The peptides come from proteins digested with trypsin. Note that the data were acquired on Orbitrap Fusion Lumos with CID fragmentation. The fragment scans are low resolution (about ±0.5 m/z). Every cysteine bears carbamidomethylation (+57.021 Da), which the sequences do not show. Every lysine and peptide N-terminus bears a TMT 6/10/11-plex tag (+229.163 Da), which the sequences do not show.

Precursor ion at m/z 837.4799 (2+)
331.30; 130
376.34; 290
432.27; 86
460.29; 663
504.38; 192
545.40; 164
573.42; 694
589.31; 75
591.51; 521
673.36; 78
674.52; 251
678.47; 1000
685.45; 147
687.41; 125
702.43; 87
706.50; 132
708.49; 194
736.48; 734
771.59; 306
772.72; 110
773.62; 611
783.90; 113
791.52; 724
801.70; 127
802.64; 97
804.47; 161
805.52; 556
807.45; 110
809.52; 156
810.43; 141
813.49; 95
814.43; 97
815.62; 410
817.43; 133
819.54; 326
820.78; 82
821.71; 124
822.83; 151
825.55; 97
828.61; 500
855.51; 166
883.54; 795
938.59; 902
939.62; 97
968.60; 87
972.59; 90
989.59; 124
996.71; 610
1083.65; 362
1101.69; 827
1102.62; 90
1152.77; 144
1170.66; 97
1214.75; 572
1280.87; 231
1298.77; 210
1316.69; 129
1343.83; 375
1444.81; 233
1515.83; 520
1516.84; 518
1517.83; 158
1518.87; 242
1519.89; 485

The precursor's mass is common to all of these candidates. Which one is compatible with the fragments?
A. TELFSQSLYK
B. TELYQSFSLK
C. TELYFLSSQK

Answer: C
How many b and y ions match? 9 for A, 11 for B and 18 for C.

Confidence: 99%
Peak identities: 376.34 y1+; 504.38 y2+; 591.51 y3+; 678.47 y4+; 791.52 y5+; 938.59 y6+; 1101.69 y7+; 1214.75 y8+; 1343.83 y9+; 331.30 b1+; 460.29 b2+; 573.42 b3+; 736.48 b4+; 883.54 b5+; 996.71 b6+; 1083.65 b7+; 1170.66 b8+; 1298.77 b9+; 1152.77 b8-H2O+; 432.27 a2+; 545.40 a3+; 708.49 a4+; 855.51 a5+; 968.60 a6+; 828.61 parent-H2O++; 939.62 y6+ M+1; 1102.62 y7+ M+1